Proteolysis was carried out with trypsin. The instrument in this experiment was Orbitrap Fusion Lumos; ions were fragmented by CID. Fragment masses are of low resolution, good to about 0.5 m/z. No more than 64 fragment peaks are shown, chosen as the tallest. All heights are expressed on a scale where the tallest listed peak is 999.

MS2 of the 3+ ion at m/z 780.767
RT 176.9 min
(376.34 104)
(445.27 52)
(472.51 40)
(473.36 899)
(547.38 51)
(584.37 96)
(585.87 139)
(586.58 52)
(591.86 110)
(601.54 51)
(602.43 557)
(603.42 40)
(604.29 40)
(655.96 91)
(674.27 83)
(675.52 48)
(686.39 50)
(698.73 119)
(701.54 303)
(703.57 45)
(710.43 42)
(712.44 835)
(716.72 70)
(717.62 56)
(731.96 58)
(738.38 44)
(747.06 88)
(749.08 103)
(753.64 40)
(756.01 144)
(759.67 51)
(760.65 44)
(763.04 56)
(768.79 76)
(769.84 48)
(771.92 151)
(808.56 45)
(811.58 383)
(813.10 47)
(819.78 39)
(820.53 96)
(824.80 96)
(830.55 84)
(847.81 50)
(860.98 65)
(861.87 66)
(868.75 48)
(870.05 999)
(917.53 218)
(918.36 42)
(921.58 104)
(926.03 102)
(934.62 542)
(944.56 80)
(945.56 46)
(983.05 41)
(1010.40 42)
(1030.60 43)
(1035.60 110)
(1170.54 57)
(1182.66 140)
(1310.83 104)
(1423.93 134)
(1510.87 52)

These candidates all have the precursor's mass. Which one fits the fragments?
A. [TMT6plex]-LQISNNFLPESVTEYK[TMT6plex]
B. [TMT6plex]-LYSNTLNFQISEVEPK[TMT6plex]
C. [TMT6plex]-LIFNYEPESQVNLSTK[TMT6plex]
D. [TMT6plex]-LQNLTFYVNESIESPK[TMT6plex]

Choice B ([TMT6plex]-LYSNTLNFQISEVEPK[TMT6plex]).

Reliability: confident
Interpreted peaks: y1 at 376.34, y2 at 473.36, y3-H2O at 584.37, b8(2+) at 591.86, y3 at 602.43, y3 isotope at 603.42, b9(2+) at 655.96, y4 at 701.54, b10-H2O(2+) at 703.57, y10(2+) at 710.43, b10(2+) at 712.44, b11-H2O(2+) at 747.06, b11(2+) at 756.01, b12-H2O(2+) at 811.58, b12(2+) at 820.53, y5 at 830.55, b13-H2O(2+) at 860.98, b13(2+) at 870.05, y6 at 917.53, y6 isotope at 918.36, b6 at 921.58, b14(2+) at 934.62, b15(2+) at 983.05, y7 at 1030.60, b7 at 1035.60, b8 at 1182.66, b9 at 1310.83, b10 at 1423.93, b11 at 1510.87